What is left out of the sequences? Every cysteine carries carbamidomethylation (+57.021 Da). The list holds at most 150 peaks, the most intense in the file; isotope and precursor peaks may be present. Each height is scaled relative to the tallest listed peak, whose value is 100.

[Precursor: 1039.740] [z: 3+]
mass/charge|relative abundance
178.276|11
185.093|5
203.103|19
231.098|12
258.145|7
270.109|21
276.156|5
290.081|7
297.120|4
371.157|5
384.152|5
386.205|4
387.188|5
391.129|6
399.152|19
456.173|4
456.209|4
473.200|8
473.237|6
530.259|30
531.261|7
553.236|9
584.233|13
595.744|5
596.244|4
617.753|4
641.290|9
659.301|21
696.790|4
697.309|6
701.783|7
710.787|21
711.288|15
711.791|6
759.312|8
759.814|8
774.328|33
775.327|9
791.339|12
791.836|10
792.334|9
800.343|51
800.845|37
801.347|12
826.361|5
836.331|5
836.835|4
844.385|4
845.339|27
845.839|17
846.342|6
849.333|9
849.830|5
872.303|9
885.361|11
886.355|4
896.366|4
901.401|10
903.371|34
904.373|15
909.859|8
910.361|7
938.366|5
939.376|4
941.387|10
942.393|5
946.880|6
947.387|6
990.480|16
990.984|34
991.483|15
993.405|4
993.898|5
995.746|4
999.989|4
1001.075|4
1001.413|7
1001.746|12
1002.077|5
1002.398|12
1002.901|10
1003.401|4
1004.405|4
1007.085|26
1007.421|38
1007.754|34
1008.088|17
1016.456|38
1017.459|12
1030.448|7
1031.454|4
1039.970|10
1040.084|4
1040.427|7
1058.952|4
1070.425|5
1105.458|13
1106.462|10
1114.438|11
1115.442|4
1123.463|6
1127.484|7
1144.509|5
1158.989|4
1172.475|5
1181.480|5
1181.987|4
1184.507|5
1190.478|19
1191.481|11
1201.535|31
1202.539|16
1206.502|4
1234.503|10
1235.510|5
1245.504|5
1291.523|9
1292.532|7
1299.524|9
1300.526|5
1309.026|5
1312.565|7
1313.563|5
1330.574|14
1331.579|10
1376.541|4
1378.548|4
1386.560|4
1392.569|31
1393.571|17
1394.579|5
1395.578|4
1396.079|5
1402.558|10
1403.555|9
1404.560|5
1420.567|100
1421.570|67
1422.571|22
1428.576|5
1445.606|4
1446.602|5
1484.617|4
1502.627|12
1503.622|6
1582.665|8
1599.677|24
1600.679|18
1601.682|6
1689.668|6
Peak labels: a2 203.103; b2 231.098; y2-H2O 258.145; internal-PGD 270.109; y2 276.156; internal-EC 290.081; y3-H2O 386.205; y3-NH3 387.188; b3 391.129; internal-EPGD 399.152; internal-PGDEG 456.173; y4-H3PO4 473.237; y5-H3PO4 530.259; y5-H3PO4 isotope 531.261; b9 2+ 553.236; internal-PGDEGQ 584.233; b10 2+ 617.753; y6-H3PO4 659.301; b12-H2O 2+ 701.783; b12 2+ 710.787; b12 2+ isotope 711.288; b12 2+ 2nd isotope 711.791; b13 2+ 759.312; b13 2+ isotope 759.814; y7-H3PO4 774.328; y7-H3PO4 isotope 775.327; y15-H3PO4 2+ 800.343; y15-H3PO4 2+ isotope 800.845; y15-H3PO4 2+ 2nd isotope 801.347; b15-H2O 2+ 836.331; b15-H2O 2+ isotope 836.835; b15 2+ 845.339; b15 2+ isotope 845.839; b15 2+ 2nd isotope 846.342; y15 2+ 849.333; y15 2+ isotope 849.830; y7 872.303; y8-H3PO4 903.371; y8-H3PO4 isotope 904.373; b16 2+ 909.859; b16 2+ isotope 910.361; b17 2+ 938.366; b18-H2O 2+ 993.405; b18-H2O 2+ isotope 993.898; b18 2+ 1002.398; b18 2+ isotope 1002.901; b18 2+ 2nd isotope 1003.401; prec-H3PO4 3+ 1007.085; prec-H3PO4 3+ isotope 1007.421; prec-H3PO4 3+ 2nd isotope 1007.754; prec-H3PO4 3+ 3rd isotope 1008.088; y9-H3PO4 1016.456; y9-H3PO4 isotope 1017.459; b19 2+ 1058.952; b9 1105.458; b9 isotope 1106.462; y9 1114.438; y9 isotope 1115.442; b20 2+ 1123.463; y10-H3PO4 1144.509; b21-NH3 2+ 1172.475; y11-H3PO4 1201.535; y11-H3PO4 isotope 1202.539; a10 1206.502; b10 1234.503; b10 isotope 1235.510; b22 2+ 1245.504; b11 1291.523; b11 isotope 1292.532; y11 1299.524; y11 isotope 1300.526; y12-H3PO4 1330.574; y12-H3PO4 isotope 1331.579; a12 1392.569; a12 isotope 1393.571; a12 2nd isotope 1394.579; a12 3rd isotope 1395.578; b12-H2O 1402.558; b12-H2O isotope 1403.555; b12-H2O 2nd isotope 1404.560; b12 1420.567; b12 isotope 1421.570; b12 2nd isotope 1422.571; y13-H3PO4 1445.606; y13-H3PO4 isotope 1446.602; y14-H3PO4 1502.627; y14-H3PO4 isotope 1503.622; y15-H3PO4 1599.677; y15-H3PO4 isotope 1600.679; y15-H3PO4 2nd isotope 1601.682; b15 1689.668
Sequences that fit:
1) TECEGKREDEGEPGDEGQLEDEGS(+79.97)QEK, 99%
Modified residues: phosphorylation on S24 | Chemical formula: C118H186N35O60PS | Explained intensity: 75% | Backbone bonds with an ion: 15 of 26

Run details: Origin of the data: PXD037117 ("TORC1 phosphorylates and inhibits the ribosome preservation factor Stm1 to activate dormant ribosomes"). Species in the dataset: Saccharomyces cerevisiae and Homo sapiens. Sample details: extract: phosphopeptides (Fe(III)-IMAC enrichment). Which instrument? Orbitrap Fusion Lumos.